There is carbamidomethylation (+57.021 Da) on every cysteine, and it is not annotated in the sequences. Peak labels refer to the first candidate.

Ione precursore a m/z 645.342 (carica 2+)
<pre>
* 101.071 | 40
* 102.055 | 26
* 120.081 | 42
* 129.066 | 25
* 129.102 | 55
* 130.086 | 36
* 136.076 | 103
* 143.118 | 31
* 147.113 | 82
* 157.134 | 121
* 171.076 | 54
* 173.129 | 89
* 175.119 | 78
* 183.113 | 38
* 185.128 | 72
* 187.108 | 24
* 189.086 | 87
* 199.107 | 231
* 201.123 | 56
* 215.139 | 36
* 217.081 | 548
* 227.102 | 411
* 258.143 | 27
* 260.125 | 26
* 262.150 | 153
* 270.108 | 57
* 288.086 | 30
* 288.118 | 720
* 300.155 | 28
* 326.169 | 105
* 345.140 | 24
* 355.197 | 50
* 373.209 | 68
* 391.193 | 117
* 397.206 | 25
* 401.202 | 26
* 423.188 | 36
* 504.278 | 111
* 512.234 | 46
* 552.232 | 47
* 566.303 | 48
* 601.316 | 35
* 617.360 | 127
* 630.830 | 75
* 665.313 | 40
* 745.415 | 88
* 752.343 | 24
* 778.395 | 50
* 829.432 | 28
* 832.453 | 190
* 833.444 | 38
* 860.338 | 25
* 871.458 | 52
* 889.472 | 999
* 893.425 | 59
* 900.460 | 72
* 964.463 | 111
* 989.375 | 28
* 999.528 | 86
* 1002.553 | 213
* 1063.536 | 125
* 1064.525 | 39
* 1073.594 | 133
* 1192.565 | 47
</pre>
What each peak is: 175.119 y_1, 262.150 y_2, 391.193 y_3, 504.278 y_4, 617.360 y_5, 745.415 y_6, 373.209 y_6²⁺, 832.453 y_7, 889.472 y_8, 1002.553 y_9, 1073.594 y_10, 217.081 b_2, 288.118 b_3, 401.202 b_4, 871.458 y_8-H2O, 270.108 b_3-H2O, 189.086 a_2, 260.125 a_3, 157.134 internal AL-CO, 185.128 internal AL, 258.143 internal LGS, 300.155 internal DAL, 101.071 imm. Q, 102.055 imm. E
Best candidate: TDALGSQLLESR
Assignment confidence: very high
Lower-ranked matches: none in contention
Mods: none | Formula: C53H92N16O21 | Calculated mass: 1288.6623 Da | Cleavages seen: 10 of 11 | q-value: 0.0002 | Protein match: CS domain-containing protein (AXG93_4697s1080, A0A176VQ92) | Neutral mass: 1288.669 Da | Order not fixed by the main ion series: T1-D2

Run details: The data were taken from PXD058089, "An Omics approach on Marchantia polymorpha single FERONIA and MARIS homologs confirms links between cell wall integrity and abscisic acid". Sample organism: Marchantia polymorpha. Conditions of this sample: run type: fraction series; material: thallus with rhizoids; pooled conditions: Tak-1, Tak-2, Mpfer-1, Mpmri-1; extract: strong cation exchange fractionation; fraction: SCX fraction 5. Proteolytic enzyme: trypsin. Data were collected with HCD fragmentation on Q Exactive Plus.